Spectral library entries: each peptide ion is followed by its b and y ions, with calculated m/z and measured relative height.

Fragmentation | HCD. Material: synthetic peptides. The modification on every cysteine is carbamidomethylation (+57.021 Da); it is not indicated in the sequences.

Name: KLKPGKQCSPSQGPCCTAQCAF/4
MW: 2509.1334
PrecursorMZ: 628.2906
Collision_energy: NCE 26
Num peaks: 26
166.086 100 y1
237.123 29 y2
242.186 3 b2
370.281 7 b3
397.154 14 y3
404.557 3 b11(3+)
447.243 4 b12(3+)
466.250 11 b13(3+)
498.601 6 b14(3+)
514.289 4 b9(2+)
525.213 5 y4
551.945 12 b15(3+)
605.288 5 b16(3+)
606.332 4 b11(2+)
638.971 11 b17(3+)
662.650 26 b18(3+)
670.361 24 b12(2+)
698.872 37 b13(2+)
705.336 33 b19(3+)
758.680 29 b20(3+)
782.359 19 b21(3+)
827.414 9 b15(2+)
907.429 5 b16(2+)
957.953 9 b17(2+)
993.471 23 b18(2+)
1057.501 13 b19(2+)

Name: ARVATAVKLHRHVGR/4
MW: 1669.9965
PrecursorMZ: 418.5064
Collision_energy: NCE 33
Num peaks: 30
175.119 10 y1
228.146 4 b2
232.140 3 y2
234.638 2 y4(2+)
250.153 2 b5(2+)
254.481 1 y6(3+)
292.175 2 y7(3+)
312.688 5 y5(2+)
327.214 5 b3
331.209 5 y3
334.874 8 y8(3+)
335.206 4 b7(2+)
367.897 5 y9(3+)
381.218 38 y6(2+)
391.576 3 y10(3+)
398.251 14 b4
399.253 2 b8(2+)
425.258 2 y11(3+)
437.760 82 y7(2+)
455.795 2 b9(2+)
468.268 12 y4
499.299 20 b5
501.807 100 y8(2+)
524.325 2 b10(2+)
551.341 30 y9(2+)
570.336 52 b6
586.860 16 y10(2+)
637.384 4 y11(2+)
669.404 14 b7
797.499 2 b8

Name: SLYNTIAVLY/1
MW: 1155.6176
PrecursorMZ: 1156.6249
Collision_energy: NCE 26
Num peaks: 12
201.123 3 b2
295.165 5 y2
364.187 4 b3
394.234 3 y3
478.230 12 b4
578.355 4 y5
579.277 45 b5
692.361 45 b6
763.398 68 b7
862.467 100 b8
956.509 1 y8
975.551 35 b9

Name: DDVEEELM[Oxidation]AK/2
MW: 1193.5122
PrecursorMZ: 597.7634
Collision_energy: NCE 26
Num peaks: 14
147.113 15 y1
218.150 10 y2
231.061 36 b2
330.130 36 b3
365.185 15 y3
459.172 17 b4
478.269 18 y4
482.736 18 y8(2+)
588.215 5 b5
607.312 26 y5
717.257 5 b6
736.355 66 y6
865.397 100 y7
964.466 17 y8

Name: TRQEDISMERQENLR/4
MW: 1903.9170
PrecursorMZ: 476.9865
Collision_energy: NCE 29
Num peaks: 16
175.119 3 y1
258.156 2 b2
315.646 8 b5(2+)
386.215 3 b3
402.246 2 y3
408.228 4 y6(2+)
415.704 2 b7(2+)
472.749 17 y7(2+)
515.257 4 b4
538.269 27 y8(2+)
581.785 100 y9(2+)
630.284 48 b5
638.327 12 y10(2+)
659.347 2 y5
695.841 4 y11(2+)
743.368 5 b6

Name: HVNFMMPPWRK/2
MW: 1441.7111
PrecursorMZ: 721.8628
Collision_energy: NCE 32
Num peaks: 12
147.113 19 y1
237.135 100 b2
351.178 8 b3
498.246 10 b4
629.286 16 b5
683.399 59 y5
760.327 20 b6
814.439 18 y6
945.480 20 y7
1092.548 22 y8
1206.591 99 y9
1305.659 19 y10